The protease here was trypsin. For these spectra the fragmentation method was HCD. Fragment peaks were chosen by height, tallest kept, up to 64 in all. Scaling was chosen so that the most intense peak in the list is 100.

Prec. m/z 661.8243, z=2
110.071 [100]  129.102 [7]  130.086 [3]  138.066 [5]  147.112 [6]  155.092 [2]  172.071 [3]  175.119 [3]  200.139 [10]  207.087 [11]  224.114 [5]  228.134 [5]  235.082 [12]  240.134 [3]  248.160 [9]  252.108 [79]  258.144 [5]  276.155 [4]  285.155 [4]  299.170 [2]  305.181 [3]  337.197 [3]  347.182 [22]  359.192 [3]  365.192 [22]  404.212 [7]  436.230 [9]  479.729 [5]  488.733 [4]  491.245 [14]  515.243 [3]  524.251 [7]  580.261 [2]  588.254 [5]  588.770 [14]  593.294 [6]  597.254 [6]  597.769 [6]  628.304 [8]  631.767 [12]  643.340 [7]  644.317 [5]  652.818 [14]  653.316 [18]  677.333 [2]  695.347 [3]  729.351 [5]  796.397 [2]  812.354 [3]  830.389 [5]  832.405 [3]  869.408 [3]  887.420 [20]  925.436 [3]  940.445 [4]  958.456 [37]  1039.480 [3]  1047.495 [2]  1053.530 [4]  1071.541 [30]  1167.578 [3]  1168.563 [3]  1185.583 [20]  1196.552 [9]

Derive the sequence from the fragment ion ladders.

The 2+ precursor ion, m/z 661.8243, has neutral mass 1321.634 Da.

The y-ion series, read from the C-terminus, with a start of 19.018 (water plus a proton):
y1 147.112: +128.094 = K
y2 276.155: +129.043 = E
y 404.212: +128.057 = perhaps Q, or A + G (order unknown)
y 491.245: +87.033 = S
y 628.304: +137.059 = H
y 729.351: +101.047 = T
y 887.420: +158.069 = perhaps A + S, or G + T (order unknown)
y 958.456: +71.036 = A
y 1071.541: +113.085 = L/I
y 1185.583: +114.042 = N
What remains between the final y ion and the whole peptide (MH+)? 137.06 = H

b series, reading in from the N-terminus, initial value a proton (1.007):
b2 252.108: +251.101 = perhaps H + N (order unknown)
b3 365.192: +113.084 = L/I
b4 436.230: +71.038 = A
b 695.347: +259.117 = perhaps C(+57.02) + V, or K + M, or M + Q (order unknown)
b 832.405: +137.058 = H
b 1047.495: +215.090 = perhaps N + T, or Q + S (order unknown)
Beyond the last b ion, up to the whole peptide (MH+, less water): 257.14 = perhaps A + W, or E + K, or R + T (order unknown)

What the steps support is HNLA[gap 158.069]THS[gap 128.057]EK; they leave the rest open. Any L could be I.

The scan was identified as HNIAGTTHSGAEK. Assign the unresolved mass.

GT weighs 158.069, for the gap of 158.069.
GA weighs 128.059, for the gap of 128.057.
Whole peptide: calculated 1321.637 Da, measured 1321.634.

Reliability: firm, 99%
Annotation:
mz,ion
110.07,imm H
129.10,y(1)-H2O
130.09,y(1)-NH3
147.11,y(1)
200.14,int NI-CO
224.11,a(2)
228.13,int NI
235.08,b(2)-NH3
252.11,b(2)
258.14,y(2)-H2O
276.16,y(2)
299.17,int NIA
337.20,a(3)
347.18,b(3)-H2O
365.19,b(3)
404.21,y(4)
436.23,b(4)
479.73,y(10)²⁺
488.73,b(10)²⁺
491.25,y(5)
515.24,b(11)-H2O²⁺
524.25,b(11)²⁺
580.26,b(12)-NH3²⁺
588.77,b(12)²⁺
593.29,y(12)²⁺
628.30,y(6)
652.82,precursor-H2O²⁺
653.32,precursor-NH3²⁺
677.33,b(7)-H2O
695.35,b(7)
729.35,y(7)
832.41,b(8)
869.41,y(9)-H2O
887.42,y(9)
940.45,y(10)-H2O
958.46,y(10)
1047.50,b(11)
1053.53,y(11)-H2O
1071.54,y(11)
1167.58,y(12)-H2O
1168.56,y(12)-NH3
1185.58,y(12)